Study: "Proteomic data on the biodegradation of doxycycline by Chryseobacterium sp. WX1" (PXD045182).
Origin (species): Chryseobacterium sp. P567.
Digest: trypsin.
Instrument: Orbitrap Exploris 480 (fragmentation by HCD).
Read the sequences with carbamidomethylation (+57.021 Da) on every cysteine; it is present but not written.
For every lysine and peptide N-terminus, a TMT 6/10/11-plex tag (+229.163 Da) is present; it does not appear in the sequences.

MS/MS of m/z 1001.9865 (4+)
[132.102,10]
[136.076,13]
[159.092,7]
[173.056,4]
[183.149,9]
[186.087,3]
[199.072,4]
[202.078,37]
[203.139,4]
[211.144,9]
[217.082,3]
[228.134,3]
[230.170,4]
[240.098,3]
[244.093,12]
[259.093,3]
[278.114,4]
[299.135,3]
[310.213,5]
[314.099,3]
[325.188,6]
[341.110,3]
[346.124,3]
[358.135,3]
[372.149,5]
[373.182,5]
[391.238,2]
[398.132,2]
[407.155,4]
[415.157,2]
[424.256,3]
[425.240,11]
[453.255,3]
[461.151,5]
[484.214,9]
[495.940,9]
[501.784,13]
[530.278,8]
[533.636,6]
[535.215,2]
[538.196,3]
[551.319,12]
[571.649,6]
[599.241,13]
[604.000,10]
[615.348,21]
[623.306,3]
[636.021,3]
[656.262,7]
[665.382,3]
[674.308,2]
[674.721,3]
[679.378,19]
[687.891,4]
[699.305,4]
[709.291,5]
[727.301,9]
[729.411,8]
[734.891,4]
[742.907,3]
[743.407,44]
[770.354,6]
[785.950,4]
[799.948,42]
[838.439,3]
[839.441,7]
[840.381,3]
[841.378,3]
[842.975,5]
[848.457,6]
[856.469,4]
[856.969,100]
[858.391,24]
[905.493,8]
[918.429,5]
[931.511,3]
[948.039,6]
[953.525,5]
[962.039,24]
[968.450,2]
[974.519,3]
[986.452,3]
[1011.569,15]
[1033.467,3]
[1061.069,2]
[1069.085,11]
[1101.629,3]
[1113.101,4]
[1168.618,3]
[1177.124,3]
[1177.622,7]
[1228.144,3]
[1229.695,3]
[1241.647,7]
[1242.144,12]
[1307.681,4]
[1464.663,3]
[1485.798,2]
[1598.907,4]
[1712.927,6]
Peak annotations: 132.102 y(1) | 136.076 imm Y | 173.056 internal-DG | 183.149 internal-PL-CO | 186.087 internal-GQ | 199.072 internal-SE-H2O | 203.139 y(2) | 211.144 internal-PL | 217.082 internal-SE | 228.134 internal-VQ | 230.170 intact tag | 244.093 internal-NE | 259.093 internal-EE | 278.114 internal-YN | 299.135 internal-PSGG | 310.213 internal-PLV | 325.188 internal-INP | 346.124 internal-SEE | 358.135 internal-GGQD | 372.149 internal-NEQ | 407.155 internal-YNE | 424.256 internal-NPLV | 425.240 internal-PLVD | 461.151 internal-DSEE | 484.214 internal-PSGGGQ | 501.784 b(5) 2+ | 530.278 b(3) | 535.215 internal-YNEQ | 538.196 internal-EMYN | 551.319 b(6) 2+ | 615.348 b(7) 2+ | 674.308 y(8) | 679.378 b(8) 2+ | 734.891 b(9)-NH3 2+ | 743.407 b(9) 2+ | 799.948 b(10) 2+ | 840.381 y(10)-H2O | 841.378 y(10)-H2O isotope | 848.457 b(11)-NH3 2+ | 856.969 b(11) 2+ | 858.391 y(10) | 905.493 b(12) 2+ | 953.525 b(13)-NH3 2+ | 962.039 b(13) 2+ | 968.450 y(11)-H2O | 986.452 y(11) | 1011.569 b(14) 2+ | 1069.085 b(15) 2+ | 1101.629 b(6) | 1168.618 b(17)-NH3 2+ | 1177.124 b(17) 2+ | 1177.622 b(17) 2+ isotope | 1229.695 b(7) | 1241.647 b(18) 2+ | 1242.144 b(18) 2+ isotope | 1485.798 b(9) | 1712.927 b(11)
Assignment: NADKDVQQQINPLVDSEEMYNEQPSGGGQDGAI, probability 0.99
Molecular formula: C162[13C]8H268N44[15N]2O63S | Theoretical neutral mass: 4003.9111 Da | Cleavages seen: 19 of 32 | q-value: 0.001 | Protein match: DUF4280 domain-containing protein (EU348_04360, A0A411DJJ9) | Precursor neutral mass: 4003.917 Da | Order taken from the database: N1-D3, K4-D5, S16-E17, M19-E22, P24-S25, G26-G31